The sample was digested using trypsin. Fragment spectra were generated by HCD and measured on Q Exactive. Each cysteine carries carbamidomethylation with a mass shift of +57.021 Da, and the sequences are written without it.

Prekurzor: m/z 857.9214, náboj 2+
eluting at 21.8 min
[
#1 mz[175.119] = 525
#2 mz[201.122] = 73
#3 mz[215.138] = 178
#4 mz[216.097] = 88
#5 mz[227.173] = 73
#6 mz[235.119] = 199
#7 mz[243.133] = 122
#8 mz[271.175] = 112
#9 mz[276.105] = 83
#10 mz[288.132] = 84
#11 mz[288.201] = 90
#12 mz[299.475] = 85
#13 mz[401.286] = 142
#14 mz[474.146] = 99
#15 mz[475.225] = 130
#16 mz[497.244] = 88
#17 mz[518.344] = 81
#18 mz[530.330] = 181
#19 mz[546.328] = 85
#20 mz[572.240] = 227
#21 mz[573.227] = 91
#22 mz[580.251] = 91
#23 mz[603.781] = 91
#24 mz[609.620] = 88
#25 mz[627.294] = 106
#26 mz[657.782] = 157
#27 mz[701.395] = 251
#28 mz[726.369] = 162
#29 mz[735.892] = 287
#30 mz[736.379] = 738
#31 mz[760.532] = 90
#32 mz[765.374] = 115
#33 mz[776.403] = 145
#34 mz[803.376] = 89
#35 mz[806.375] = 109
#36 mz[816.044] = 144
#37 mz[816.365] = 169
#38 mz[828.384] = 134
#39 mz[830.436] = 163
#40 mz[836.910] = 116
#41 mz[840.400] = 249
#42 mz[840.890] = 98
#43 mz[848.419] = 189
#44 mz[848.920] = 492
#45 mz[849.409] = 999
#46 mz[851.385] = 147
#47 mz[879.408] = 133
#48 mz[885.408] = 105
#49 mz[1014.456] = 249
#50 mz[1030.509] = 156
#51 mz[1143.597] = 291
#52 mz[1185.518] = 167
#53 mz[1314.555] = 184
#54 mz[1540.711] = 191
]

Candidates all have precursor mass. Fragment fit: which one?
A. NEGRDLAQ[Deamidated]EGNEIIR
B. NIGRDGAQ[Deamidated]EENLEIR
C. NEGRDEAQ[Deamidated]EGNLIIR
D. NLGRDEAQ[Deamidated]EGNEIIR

A fits best.

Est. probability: 98%
Annotation: y1 175.119, internal EI-CO 215.138, a2 216.097, internal EI 243.133, y2-NH3 271.175, y2 288.201, y3 401.286, y4 530.330, b5 572.240, b12++ 657.782, y6 701.395, y13++ 736.379, y7 830.436, parent-H2O++ 848.920, parent-NH3++ 849.409, b8 885.408, b9 1014.456, y9 1030.509, y10 1143.597, b11 1185.518, b12 1314.555, b14 1540.711